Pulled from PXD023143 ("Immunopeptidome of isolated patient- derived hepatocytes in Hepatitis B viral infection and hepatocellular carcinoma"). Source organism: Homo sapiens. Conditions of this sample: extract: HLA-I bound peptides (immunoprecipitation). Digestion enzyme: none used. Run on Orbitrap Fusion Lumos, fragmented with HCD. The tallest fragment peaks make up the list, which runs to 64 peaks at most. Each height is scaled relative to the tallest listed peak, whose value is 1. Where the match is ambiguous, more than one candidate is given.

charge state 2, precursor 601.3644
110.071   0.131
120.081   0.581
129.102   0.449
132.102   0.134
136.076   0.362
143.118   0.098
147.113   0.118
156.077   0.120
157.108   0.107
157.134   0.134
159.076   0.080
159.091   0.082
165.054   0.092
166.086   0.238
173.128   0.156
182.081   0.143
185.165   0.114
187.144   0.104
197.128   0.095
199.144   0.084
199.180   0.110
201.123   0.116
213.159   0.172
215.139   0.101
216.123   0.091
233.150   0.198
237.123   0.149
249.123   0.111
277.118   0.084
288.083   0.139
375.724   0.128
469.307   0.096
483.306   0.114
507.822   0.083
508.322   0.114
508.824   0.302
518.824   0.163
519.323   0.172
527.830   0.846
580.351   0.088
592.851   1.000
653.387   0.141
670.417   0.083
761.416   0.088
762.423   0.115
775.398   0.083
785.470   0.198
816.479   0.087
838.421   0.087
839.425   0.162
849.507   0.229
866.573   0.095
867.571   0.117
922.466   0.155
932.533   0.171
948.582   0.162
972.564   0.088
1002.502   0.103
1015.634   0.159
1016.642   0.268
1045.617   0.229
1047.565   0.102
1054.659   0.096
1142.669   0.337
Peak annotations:
166.086 → y1 +F
237.123 → y2 +A
785.470 → y7
932.533 → y8 +F
1045.617 → y9 +L
670.417 → b5
483.306 → b8++ +PVV
518.824 → b9++ +A
653.387 → b5-NH3
375.724 → b6-NH3++
849.507 → b7-NH3
948.582 → b8-NH3
592.851 → precursor-NH3++
120.081 → imm. F
519.323 → b9++ 13C
Hits:
1) RLFPRPVVAF, almost certain
Calculated mass: 1200.7131 Da
Bonds covered: 6 of 9
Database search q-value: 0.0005
Organism: Homo sapiens
Measured neutral mass: 1200.714 Da
Order taken from the database: P4-R5, P6-V8